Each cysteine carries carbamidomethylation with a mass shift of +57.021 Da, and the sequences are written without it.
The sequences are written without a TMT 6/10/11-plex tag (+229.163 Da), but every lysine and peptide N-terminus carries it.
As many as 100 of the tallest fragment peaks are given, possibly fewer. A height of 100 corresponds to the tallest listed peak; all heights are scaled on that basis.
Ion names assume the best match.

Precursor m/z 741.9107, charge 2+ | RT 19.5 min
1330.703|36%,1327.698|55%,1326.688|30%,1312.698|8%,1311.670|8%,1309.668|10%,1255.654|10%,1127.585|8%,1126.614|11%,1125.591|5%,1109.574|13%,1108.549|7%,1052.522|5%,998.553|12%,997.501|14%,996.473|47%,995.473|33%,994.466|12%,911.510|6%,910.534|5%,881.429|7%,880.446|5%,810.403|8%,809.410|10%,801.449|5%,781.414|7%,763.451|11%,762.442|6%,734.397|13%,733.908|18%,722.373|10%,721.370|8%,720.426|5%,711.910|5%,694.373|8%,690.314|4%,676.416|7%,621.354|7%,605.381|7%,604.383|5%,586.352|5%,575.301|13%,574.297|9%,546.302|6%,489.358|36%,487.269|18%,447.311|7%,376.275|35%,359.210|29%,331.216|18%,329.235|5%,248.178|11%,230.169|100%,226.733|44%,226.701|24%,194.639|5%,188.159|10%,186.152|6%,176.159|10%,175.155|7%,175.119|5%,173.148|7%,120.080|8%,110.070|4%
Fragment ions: y1 (376.275), y2 (489.358), y3 (604.383), y5 (762.442), b1 (359.210), b2 (487.269), b3 (574.297), b4 (721.370), b7 (994.466), a1 (331.216), a3 (546.302), immonium F (120.080), tag ion (230.169)
Candidate sequences:
* EQSFSADLK [almost certain]
Formula: C60[13C]8H109N13[15N]2O21 | Calculated mass: 1481.8132 Da | Precursor mass error: -4.3 ppm | Cleavages seen: 7 of 8 | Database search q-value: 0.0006 | Precursor neutral mass: 1481.807 Da | Residues the ladder does not order: S5-A6

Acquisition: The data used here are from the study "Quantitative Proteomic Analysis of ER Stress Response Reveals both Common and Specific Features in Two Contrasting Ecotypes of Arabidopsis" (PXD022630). Biological source: Arabidopsis thaliana. Conditions of this sample: material: whole seedlings. Proteolysis: trypsin. Spectra were recorded on Q Exactive using HCD fragmentation.